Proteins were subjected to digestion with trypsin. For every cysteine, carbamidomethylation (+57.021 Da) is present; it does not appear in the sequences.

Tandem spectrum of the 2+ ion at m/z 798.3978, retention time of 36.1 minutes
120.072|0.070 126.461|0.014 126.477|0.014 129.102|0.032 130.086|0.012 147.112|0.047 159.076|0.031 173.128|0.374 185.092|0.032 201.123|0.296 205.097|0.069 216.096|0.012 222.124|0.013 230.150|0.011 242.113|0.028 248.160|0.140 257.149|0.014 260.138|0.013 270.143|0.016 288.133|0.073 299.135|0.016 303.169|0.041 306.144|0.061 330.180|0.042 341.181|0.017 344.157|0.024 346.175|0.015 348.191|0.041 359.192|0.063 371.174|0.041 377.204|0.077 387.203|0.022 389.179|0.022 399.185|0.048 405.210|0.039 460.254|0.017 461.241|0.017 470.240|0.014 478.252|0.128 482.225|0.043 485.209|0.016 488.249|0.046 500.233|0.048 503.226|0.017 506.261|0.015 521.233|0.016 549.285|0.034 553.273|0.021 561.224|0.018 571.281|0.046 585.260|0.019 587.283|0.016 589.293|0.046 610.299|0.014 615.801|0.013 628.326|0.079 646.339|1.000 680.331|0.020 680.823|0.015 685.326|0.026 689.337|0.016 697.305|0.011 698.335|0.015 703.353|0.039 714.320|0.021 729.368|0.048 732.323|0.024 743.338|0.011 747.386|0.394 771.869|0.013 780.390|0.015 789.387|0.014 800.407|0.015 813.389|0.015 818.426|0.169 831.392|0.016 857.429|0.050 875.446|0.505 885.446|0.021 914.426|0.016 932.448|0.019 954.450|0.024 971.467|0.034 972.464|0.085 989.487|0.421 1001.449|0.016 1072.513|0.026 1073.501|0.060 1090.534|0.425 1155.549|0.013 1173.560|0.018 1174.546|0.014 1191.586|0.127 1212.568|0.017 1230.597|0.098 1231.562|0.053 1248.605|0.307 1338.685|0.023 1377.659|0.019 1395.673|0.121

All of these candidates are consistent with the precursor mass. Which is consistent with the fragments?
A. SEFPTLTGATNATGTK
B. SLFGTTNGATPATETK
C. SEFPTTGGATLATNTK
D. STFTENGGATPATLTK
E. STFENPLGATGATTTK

Answer: B
The counts of b and y ions that match are 3 for A, 19 for B, 2 for C, 2 for D and 3 for E.

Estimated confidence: 99%
Ions assigned: y1-H2O = 129.102 | y1-NH3 = 130.086 | y1 = 147.112 | internal-GT = 159.076 | a2 = 173.128 | b2 = 201.123 | internal-FG = 205.097 | internal-TN = 216.096 | y2-H2O = 230.150 | y2 = 248.160 | internal-ATP = 270.143 | internal-FGT-H2O = 288.133 | internal-FGT = 306.144 | b3-H2O = 330.180 | internal-ATPA = 341.181 | internal-TNGA = 344.157 | b3 = 348.191 | y3-H2O = 359.192 | y3 = 377.204 | b4-H2O = 387.203 | internal-PATE = 399.185 | b4 = 405.210 | y4 = 478.252 | b5-H2O = 488.249 | internal-PATET = 500.233 | b5 = 506.261 | y5 = 549.285 | b6-H2O = 589.293 | y13-H2O^2 = 615.801 | y6-H2O = 628.326 | y6 = 646.339 | y14-H2O^2 = 689.337 | y14^2 = 698.335 | y7 = 747.386 | p-H2O^2 = 789.387 | y8-H2O = 800.407 | y8 = 818.426 | b9-H2O = 831.392 | y9-H2O = 857.429 | y9 = 875.446 | b10-H2O = 932.448 | y10-NH3 = 972.464 | y10 = 989.487 | y11-NH3 = 1073.501 | y11 = 1090.534 | y12-NH3 = 1174.546 | y12 = 1191.586 | y13-H2O = 1230.597 | y13 = 1248.605 | y14-H2O = 1377.659 | y14 = 1395.673